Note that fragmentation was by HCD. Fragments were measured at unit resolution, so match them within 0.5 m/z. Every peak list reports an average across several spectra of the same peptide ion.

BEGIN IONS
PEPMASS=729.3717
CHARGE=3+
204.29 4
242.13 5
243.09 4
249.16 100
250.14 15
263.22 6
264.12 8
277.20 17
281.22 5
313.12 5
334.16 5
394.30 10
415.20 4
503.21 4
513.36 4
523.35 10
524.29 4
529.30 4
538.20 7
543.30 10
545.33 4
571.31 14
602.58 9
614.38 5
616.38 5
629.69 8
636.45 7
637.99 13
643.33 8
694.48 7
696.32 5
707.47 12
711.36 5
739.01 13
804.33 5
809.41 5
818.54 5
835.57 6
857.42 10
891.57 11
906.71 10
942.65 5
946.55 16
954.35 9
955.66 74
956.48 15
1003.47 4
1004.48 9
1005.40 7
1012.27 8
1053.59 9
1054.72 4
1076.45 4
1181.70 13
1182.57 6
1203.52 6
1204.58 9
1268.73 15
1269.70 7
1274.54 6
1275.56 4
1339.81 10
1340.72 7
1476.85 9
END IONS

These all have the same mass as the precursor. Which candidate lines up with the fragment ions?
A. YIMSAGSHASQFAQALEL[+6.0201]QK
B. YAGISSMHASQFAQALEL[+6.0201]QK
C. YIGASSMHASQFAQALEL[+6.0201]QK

(C)
Number of matched b and y ions: 18 for A, 18 for B and 21 for C.

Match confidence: 99%
Assigned peaks: [(249.16, "a2"), (277.20, "b2"), (334.16, "b3"), (394.30, "y3"), (503.21, "b10²⁺"), (523.35, "y4"), (524.29, "y4+i"), (636.45, "y5"), (707.47, "y6"), (739.01, "y13²⁺"), (818.54, "y7-NH3"), (835.57, "y7"), (891.57, "y16²⁺"), (906.71, "y8"), (946.55, "y18-H2O²⁺"), (955.66, "y18²⁺"), (1012.27, "y19²⁺"), (1053.59, "y9"), (1054.72, "y9+i"), (1181.70, "y10"), (1182.57, "y10+i"), (1268.73, "y11"), (1269.70, "y11+i"), (1339.81, "y12"), (1340.72, "y12+i"), (1476.85, "y13")]